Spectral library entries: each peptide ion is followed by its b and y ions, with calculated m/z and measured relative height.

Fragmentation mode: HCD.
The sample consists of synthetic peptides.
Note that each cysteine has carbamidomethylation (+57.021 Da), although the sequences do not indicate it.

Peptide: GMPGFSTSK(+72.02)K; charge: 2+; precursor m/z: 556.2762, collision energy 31
147.113 32 y1
189.069 7 b2
347.229 38 y2
385.208 2 y6++
434.261 3 y3
462.245 100 y8++
490.212 4 b5
535.309 5 y4
622.341 20 y5
769.409 15 y6
826.430 39 y7
923.483 24 y8

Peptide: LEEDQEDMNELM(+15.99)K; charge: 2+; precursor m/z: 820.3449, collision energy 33
147.113 35 y1
243.134 100 b2
294.148 47 y2
372.177 14 b3
407.232 33 y3
487.203 9 b4
536.275 17 y4
650.318 27 y5
781.358 28 y6
859.332 5 b7
896.385 40 y7
1025.428 39 y8
1104.415 3 b9
1153.486 17 y9
1268.513 22 y10
1346.542 4 b11
1397.556 18 y11
1526.599 5 y12

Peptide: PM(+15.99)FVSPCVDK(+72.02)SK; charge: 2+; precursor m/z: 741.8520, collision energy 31
147.113 30 y1
234.145 9 y2
245.095 100 b2
392.164 21 b3
434.261 22 y3
491.232 20 b4
496.740 1 y8++
549.288 18 y4
578.264 2 b5
648.356 3 y5
675.317 3 b6
934.416 2 b8
1049.443 1 b9
1238.609 4 y10

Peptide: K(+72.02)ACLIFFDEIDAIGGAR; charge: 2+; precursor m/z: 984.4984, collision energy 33
175.119 11 y1
246.156 2 y2
272.160 37 b2
303.178 4 y3
360.199 17 y4
473.283 6 y5
544.320 47 y6
659.347 12 y7
772.431 13 y8
901.474 31 y9
1016.501 30 y10
1163.569 44 y11
1310.638 100 y12
1423.722 40 y13
1536.806 12 y14

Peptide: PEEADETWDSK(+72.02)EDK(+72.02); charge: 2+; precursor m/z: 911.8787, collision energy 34
227.103 77 b2
542.209 73 b5
663.320 67 y4
1051.458 100 y7

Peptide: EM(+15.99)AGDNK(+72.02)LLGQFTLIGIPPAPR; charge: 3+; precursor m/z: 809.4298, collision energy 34
175.119 19 y1
269.161 18 y5++
272.172 13 y2
277.085 3 b2
343.209 3 y3
417.669 5 b7++
440.262 13 y4
474.211 5 b8++
530.753 9 b9++
537.314 100 y5
623.293 3 b11++
650.398 11 y6
707.420 67 y7
747.351 3 b13++
820.504 37 y8
834.330 11 b7
933.588 11 y9
947.414 13 b8
1034.636 11 y10
1060.498 7 b9
1117.519 4 b10
1181.704 10 y11
1245.578 5 b11
1366.784 6 y13

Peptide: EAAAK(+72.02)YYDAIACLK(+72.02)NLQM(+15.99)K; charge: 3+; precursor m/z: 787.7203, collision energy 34
147.113 100 y1
201.087 29 b2
272.124 20 b3
294.148 92 y2
343.161 27 b4
422.207 47 y3
543.277 39 b5
649.334 97 y5
706.341 55 b6
849.450 76 y6
962.534 42 y7
984.431 53 b8
1055.468 52 b9

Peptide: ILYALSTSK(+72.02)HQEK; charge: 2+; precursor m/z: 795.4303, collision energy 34
147.113 19 y1
227.175 77 b2
276.155 6 y2
390.239 35 b3
404.214 13 y3
461.276 22 b4
508.754 8 y8++
541.273 34 y4
565.296 13 y9++
600.815 14 y10++
682.346 20 y11++
738.888 7 y12++
741.389 6 y5
828.421 28 y6
929.469 36 y7
1016.501 100 y8
1129.585 57 y9
1200.622 42 y10
1363.685 40 y11

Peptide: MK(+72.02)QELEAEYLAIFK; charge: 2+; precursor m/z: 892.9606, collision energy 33
147.113 59 y1
294.181 72 y2
332.164 100 b2
407.265 25 y3
460.222 33 b3
478.302 35 y4
589.265 14 b4
591.386 21 y5
754.450 19 y6
883.492 19 y7
954.529 37 y8
1031.471 10 b8
1083.572 37 y9
1196.656 44 y10
1325.699 37 y11
1453.757 42 y12

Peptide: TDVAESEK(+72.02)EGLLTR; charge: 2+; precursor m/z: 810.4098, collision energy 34
175.119 51 y1
217.082 64 b2
276.167 20 y2
316.150 59 b3
387.187 14 b4
389.251 21 y3
559.356 41 y5
688.399 28 y6
888.515 42 y7
1017.557 21 y8
1104.589 100 y9
1233.632 58 y10
1304.669 46 y11

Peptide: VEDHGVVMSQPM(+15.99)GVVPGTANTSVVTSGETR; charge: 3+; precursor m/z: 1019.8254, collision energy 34
175.119 24 y1
276.167 9 y2
538.226 7 b5
637.294 18 b6
650.310 15 y6
692.305 7 b13++
736.362 18 b7
738.868 23 y15++
749.379 19 y7
788.402 6 y16++
848.447 10 y8
867.403 9 b8
868.411 6 b17++
935.479 15 y9
1036.527 10 y10
1082.494 25 b10
1150.570 13 y11
1221.607 9 y12
1476.729 100 y15
1482.672 12 b14
1575.797 11 y16
1581.740 17 b15

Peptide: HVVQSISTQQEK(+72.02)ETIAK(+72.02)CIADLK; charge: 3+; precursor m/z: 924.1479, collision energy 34
147.113 60 y1
237.135 69 b2
260.197 66 y2
336.203 17 b3
375.224 48 y3
446.261 56 y4
464.262 43 b4
551.294 13 b5
559.345 35 y5
664.378 69 b6
719.370 99 b12++
751.410 24 b7
852.457 26 b8
980.516 38 b9
1108.575 36 b10
1237.617 100 b11
1437.733 19 b12
1566.776 20 b13